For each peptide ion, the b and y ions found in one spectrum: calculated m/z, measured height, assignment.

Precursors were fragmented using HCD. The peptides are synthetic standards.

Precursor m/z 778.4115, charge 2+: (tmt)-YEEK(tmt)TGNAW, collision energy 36
  205.097,4% = y1
  276.134,3% = y2
  393.234,24% = b1
  504.792,13% = b4(2+)
  522.276,29% = b2
  555.316,10% = b5(2+)
  583.827,16% = b6(2+)
  640.848,100% = b7(2+)
  651.319,27% = b3
  676.367,34% = b8(2+)
  905.504,12% = y6
  1008.577,3% = b4
  1034.547,11% = y7
  1163.589,12% = y8
  1280.689,3% = b7

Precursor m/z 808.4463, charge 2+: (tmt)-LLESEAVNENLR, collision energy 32
  175.119,48% = y1
  288.203,9% = y2
  343.254,100% = b1
  402.246,32% = y3
  456.338,46% = b2
  531.289,6% = y4
  585.381,47% = b3
  645.331,11% = y5
  672.413,13% = b4
  744.400,15% = y6
  801.456,36% = b5
  815.437,29% = y7
  872.493,45% = b6
  944.480,9% = y8
  971.561,29% = b7
  1031.512,38% = y9
  1085.604,11% = b8
  1160.554,32% = y10
  1214.647,12% = b9
  1273.638,50% = y11
  1328.690,8% = b10
  1441.774,10% = b11

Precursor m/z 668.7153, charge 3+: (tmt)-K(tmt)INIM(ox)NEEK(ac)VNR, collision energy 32
  175.119,34% = y1
  289.162,8% = y2
  294.218,24% = b1(2+)
  350.760,26% = b2(2+)
  388.230,7% = y3
  407.781,100% = b3(2+)
  464.323,60% = b4(2+)
  537.841,19% = b5(2+)
  558.336,33% = y4
  587.428,13% = b1
  594.862,13% = b6(2+)
  659.384,29% = b7(2+)
  687.378,31% = y5
  723.905,23% = b8(2+)
  808.958,23% = b9(2+)
  814.555,10% = b3
  816.421,12% = y6
  858.492,5% = b10(2+)
  915.513,9% = b11(2+)
  927.639,5% = b4
  930.464,25% = y7
  1077.499,11% = y8

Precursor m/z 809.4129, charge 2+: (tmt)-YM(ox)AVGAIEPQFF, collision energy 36
  166.086,27% = y1
  313.155,34% = y2
  393.234,22% = b1
  441.213,4% = y3
  538.266,32% = y4
  540.269,17% = b2
  611.306,26% = b3
  710.374,34% = b4
  767.396,43% = b5
  838.433,100% = b6
  951.517,46% = b7
  1080.560,64% = b8
  1305.671,3% = b10

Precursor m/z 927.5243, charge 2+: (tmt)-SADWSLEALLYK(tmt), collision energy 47
  317.202,28% = b1
  376.276,25% = y1
  388.239,15% = b2
  503.266,100% = b3
  539.339,16% = y2
  652.423,7% = y3
  689.346,14% = b4
  765.507,2% = y4
  776.378,25% = b5
  836.544,2% = y5
  889.462,9% = b6
  1018.504,16% = b7
  1089.541,7% = b8

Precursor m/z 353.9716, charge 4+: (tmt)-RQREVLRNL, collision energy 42
  132.102,13% = y1
  193.639,33% = b1(2+)
  224.149,26% = b3(3+)
  246.145,4% = y2
  257.669,24% = b2(2+)
  258.169,46% = y4(2+)
  267.163,100% = b4(3+)
  300.186,26% = b5(3+)
  300.519,9% = y7(3+)
  335.719,28% = b3(2+)
  337.880,20% = b6(3+)
  343.205,7% = y8(3+)
  386.271,19% = b1
  400.240,33% = b4(2+)
  402.246,74% = y3
  449.775,20% = b5(2+)
  450.275,11% = y7(2+)
  506.317,39% = b6(2+)
  514.330,24% = b2
  515.330,43% = y4
  614.398,7% = y5
  743.441,4% = y6

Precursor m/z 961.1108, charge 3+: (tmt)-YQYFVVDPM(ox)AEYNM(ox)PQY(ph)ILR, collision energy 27
  175.119,11% = y1
  288.203,8% = y2
  401.287,9% = y3
  435.218,8% = y6(2+)
  508.735,6% = y7(2+)
  521.292,6% = b2
  565.757,7% = y8(2+)
  644.317,5% = y4
  647.289,9% = y9(2+)
  684.355,11% = b3
  831.424,25% = b4
  869.428,100% = y6
  926.886,5% = y14(2+)
  930.492,34% = b5
  1016.464,21% = y7
  1029.561,47% = b6
  1130.506,23% = y8
  1144.588,99% = b7
  1293.570,19% = y9
  1388.676,8% = b9
  1588.755,7% = b11

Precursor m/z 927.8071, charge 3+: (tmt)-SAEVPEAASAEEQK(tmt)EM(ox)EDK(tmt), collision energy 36
  317.202,15% = b1
  376.276,46% = y1
  388.239,14% = b2
  491.303,10% = y2
  517.282,100% = b3
  616.350,73% = b4
  620.345,7% = y3
  627.344,1% = y6(2+)
  691.374,2% = y7(2+)
  713.403,2% = b5
  755.895,2% = y8(2+)
  767.381,2% = y4
  842.446,11% = b6
  899.451,1% = y11(2+)
  913.483,6% = b7
  943.499,5% = b14(2+)
  970.488,2% = y13(2+)
  984.520,6% = b8
  1008.020,5% = b15(2+)
  1071.552,3% = b9
  1083.536,6% = y15(2+)
  1142.589,2% = b10
  1203.573,2% = b18(2+)
  1271.632,7% = b11
  1400.674,3% = b12
  1528.733,1% = b13

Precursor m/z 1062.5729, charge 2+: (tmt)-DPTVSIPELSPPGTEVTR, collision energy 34
  175.119,8% = y1
  276.167,2% = y2
  345.197,100% = b1
  375.235,7% = y3
  442.250,3% = b2
  504.278,2% = y4
  543.298,15% = b3
  605.325,1% = y5
  642.366,26% = b4
  662.347,2% = y6
  729.398,51% = b5
  759.400,4% = y7
  842.482,47% = b6
  856.452,28% = y8
  890.478,2% = y17(2+)
  943.484,13% = y9
  1056.568,12% = y10
  1068.578,8% = b8
  1181.661,6% = b9
  1185.611,3% = y11
  1268.694,10% = b10
  1282.664,85% = y12
  1395.748,7% = y13
  1482.780,16% = y14
  1581.848,3% = y15
  1779.949,16% = y17

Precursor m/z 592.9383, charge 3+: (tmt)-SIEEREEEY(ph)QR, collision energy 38
  175.119,58% = y1
  303.178,11% = y2
  317.202,21% = b1
  422.740,32% = b5(2+)
  430.286,41% = b2
  487.261,14% = b6(2+)
  545.222,32% = y7(2+)
  546.207,31% = y3
  551.783,37% = b7(2+)
  559.329,100% = b3
  609.743,69% = y8(2+)
  616.304,71% = b8(2+)
  674.264,4% = y9(2+)
  675.250,27% = y4
  688.371,21% = b4
  730.806,8% = y10(2+)
  737.819,25% = b9(2+)
  801.848,28% = b10(2+)
  804.292,10% = y5
  933.335,10% = y6